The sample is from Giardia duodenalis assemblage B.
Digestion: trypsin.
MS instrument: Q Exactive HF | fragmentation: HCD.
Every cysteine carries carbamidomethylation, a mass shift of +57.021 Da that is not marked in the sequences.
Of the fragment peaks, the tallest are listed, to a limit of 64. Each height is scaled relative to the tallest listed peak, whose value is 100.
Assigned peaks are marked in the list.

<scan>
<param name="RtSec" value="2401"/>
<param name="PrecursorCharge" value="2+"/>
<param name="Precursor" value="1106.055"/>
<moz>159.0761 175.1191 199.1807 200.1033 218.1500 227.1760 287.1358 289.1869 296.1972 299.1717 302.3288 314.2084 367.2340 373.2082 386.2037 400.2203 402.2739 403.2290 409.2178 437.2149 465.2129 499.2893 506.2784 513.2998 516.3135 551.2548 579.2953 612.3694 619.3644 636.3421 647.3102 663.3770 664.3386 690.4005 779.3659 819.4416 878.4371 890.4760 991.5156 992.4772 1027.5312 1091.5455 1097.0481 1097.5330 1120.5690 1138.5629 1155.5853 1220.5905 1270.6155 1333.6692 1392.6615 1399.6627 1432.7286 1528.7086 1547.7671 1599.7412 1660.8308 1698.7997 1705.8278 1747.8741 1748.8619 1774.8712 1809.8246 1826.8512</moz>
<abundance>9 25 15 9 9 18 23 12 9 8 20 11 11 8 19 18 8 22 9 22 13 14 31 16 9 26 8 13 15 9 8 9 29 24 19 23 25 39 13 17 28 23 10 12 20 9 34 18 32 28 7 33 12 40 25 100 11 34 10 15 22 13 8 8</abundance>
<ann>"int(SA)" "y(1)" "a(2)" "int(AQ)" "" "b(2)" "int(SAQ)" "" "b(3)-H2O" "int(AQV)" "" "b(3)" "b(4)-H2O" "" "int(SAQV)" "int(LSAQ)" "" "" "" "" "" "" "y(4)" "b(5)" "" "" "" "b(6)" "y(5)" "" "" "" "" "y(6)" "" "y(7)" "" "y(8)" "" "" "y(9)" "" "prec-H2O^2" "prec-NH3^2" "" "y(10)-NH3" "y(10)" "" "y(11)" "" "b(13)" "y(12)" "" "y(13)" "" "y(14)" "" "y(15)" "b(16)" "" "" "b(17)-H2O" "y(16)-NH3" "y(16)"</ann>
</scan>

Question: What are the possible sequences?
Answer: ILSAQVAEEDQHAEALSMLR
How sure: 99%
Runners-up: nothing close
Another precursor seems to contribute: LGEHNIDVLEGNEQFINAAK, charge 2, m/z 1106.06; its peaks: 218.1500: y(2); 289.1869: y(3); 403.2290: y(4); 437.2149: b(4); 516.3135: y(5); 551.2548: b(5); 663.3770: y(6); 664.3386: b(6); 779.3659: b(7); 878.4371: b(8); 991.5156: b(9); 1091.5455: y(10); 1120.5690: b(10); 1220.5905: y(11); 1333.6692: y(12); 1547.7671: y(14)